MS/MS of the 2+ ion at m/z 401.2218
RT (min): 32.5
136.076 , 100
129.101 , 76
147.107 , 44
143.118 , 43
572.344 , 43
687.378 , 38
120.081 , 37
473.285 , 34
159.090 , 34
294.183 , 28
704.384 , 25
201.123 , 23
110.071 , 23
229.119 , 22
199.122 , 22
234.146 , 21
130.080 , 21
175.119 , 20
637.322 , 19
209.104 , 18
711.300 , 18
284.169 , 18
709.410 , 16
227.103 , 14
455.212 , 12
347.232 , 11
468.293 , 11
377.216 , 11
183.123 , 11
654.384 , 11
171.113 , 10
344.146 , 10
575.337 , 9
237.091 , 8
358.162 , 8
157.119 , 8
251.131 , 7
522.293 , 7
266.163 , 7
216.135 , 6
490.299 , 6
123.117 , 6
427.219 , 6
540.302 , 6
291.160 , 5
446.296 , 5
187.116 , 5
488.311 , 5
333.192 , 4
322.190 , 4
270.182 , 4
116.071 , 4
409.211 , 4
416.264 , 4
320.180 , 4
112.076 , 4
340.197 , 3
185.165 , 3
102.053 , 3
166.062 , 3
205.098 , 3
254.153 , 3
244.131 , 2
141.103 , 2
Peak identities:
234.146 y2 +SK
347.232 y3 +L
446.296 y4 +V
575.337 y5 +E
704.384 y6 +E
227.103 b2 +PE
455.212 b4 +EV
129.101 y1-H2O
216.135 y2-H2O
637.322 b6-H2O
427.219 a4
Peptide call: PEEVLSK
Probability: 0.80
Neutral mass: 800.429 Da

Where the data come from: Enzyme used for proteolysis: trypsin.